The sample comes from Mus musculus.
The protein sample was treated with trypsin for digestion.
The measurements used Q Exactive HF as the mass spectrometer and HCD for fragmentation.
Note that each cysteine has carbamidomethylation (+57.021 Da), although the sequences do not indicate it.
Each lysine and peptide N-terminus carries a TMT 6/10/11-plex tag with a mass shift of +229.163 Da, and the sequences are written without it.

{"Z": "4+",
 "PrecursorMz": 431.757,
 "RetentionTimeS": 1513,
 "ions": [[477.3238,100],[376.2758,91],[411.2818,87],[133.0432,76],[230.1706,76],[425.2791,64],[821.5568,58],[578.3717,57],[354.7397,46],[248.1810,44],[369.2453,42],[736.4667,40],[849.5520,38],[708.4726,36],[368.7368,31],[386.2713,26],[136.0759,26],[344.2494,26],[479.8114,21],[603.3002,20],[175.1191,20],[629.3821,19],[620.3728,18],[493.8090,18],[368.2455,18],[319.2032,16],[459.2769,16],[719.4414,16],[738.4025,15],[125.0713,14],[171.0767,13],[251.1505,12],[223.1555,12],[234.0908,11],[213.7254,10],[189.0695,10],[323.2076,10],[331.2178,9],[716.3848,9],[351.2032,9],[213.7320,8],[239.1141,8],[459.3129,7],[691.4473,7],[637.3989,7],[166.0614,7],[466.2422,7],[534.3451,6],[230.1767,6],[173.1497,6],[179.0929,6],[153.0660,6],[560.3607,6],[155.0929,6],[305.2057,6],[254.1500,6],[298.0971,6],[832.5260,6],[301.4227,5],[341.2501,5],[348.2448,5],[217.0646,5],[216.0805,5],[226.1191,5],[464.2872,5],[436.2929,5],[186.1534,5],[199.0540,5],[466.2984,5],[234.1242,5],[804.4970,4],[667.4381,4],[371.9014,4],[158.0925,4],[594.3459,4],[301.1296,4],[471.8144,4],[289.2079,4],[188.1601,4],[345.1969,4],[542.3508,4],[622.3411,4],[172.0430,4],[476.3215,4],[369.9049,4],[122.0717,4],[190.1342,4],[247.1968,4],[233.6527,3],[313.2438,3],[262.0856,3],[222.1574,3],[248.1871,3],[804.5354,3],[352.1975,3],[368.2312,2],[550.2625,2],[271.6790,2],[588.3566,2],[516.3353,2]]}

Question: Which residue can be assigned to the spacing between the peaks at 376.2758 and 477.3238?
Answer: For a gap of 101.0480, the match is threonine (T), with residue mass 101.0477.

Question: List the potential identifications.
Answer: RPPGVLHCTTK - confident

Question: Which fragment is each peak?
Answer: 133.0432 [imm. C(cam)] | 230.1706 [intact tag] | 233.6527 [b2-NH3^2] | 254.1500 [PGV internal] | 319.2032 [b4^2] | 351.2032 [PPGV internal] | 368.7368 [b5^2] | 376.2758 [y1] | 386.2713 [b1] | 425.2791 [b6^2] | 459.3129 [y2-H2O] | 464.2872 [PPGVL internal] | 466.2984 [b2-NH3] | 477.3238 [y2] | 493.8090 [b7^2] | 560.3607 [y3-H2O] | 578.3717 [y3] | 620.3728 [b4-NH3] | 637.3989 [b4] | 708.4726 [a5] | 719.4414 [b5-NH3] | 736.4667 [b5] | 738.4025 [y4] | 821.5568 [a6] | 832.5260 [b6-NH3] | 849.5520 [b6]

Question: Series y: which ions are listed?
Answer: y1, y2, y3 and y4.

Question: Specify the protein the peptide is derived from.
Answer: 2',3'-cyclic-nucleotide 3'-phosphodiesterase (Cnp, P16330), residues 244 to 254.